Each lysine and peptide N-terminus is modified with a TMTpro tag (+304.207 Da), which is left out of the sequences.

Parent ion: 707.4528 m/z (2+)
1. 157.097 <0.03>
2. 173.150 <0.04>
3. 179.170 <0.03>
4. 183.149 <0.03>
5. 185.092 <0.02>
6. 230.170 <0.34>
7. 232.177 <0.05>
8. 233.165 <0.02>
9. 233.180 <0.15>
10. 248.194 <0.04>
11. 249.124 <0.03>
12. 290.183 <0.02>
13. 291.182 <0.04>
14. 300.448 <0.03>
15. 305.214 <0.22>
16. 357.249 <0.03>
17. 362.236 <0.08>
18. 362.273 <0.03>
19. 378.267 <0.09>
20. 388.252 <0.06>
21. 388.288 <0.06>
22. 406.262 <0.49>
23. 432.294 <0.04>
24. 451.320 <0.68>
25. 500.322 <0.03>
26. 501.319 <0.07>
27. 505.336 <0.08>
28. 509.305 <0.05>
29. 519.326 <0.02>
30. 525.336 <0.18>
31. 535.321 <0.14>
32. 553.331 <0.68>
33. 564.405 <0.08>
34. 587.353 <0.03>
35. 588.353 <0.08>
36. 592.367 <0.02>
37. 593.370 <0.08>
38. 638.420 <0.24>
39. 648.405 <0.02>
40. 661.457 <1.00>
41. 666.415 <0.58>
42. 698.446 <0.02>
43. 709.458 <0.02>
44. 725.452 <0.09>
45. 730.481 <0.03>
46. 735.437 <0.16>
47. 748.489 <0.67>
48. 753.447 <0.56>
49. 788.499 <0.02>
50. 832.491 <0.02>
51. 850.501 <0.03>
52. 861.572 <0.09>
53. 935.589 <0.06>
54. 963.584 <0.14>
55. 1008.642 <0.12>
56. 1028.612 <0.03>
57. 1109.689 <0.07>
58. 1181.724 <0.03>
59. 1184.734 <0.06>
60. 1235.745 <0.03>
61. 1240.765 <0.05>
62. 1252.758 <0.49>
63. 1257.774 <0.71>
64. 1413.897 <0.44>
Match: TFISPIK
Estimated confidence: high
Mods: only the fixed ones
Theoretical neutral mass: 1412.8888 Da
Share of listed intensity explained: 69%
Protein: Complement C3 (C3, P01024)
Residues: 1583-1589
Organism: Homo sapiens
Precursor neutral mass: 1412.891 Da
Peak labels:
  661.457 y3
  553.331 b2
  451.320 y1
  748.489 y4
  666.415 b3
  753.447 b4
  406.262 b1
  1413.897 p
  638.420 a3
  305.214 intact tag
  525.336 a2
  735.437 b4-H2O
  963.584 b6
  535.321 b2-H2O
  1008.642 y6
  725.452 a4
  861.572 y5
  378.267 a1
  564.405 y2
  935.589 a6
  730.481 y4-H2O
  850.501 b5
  157.097 int SP-CO
  832.491 b5-H2O
  185.092 int SP
  648.405 b3-H2O
  698.446 p-H2O++

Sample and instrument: Sampled organism(s): Homo sapiens. The peptides come from proteins digested with trypsin. Which instrument? Q Exactive HF-X. Note that fragments of known charge are reported as if singly charged.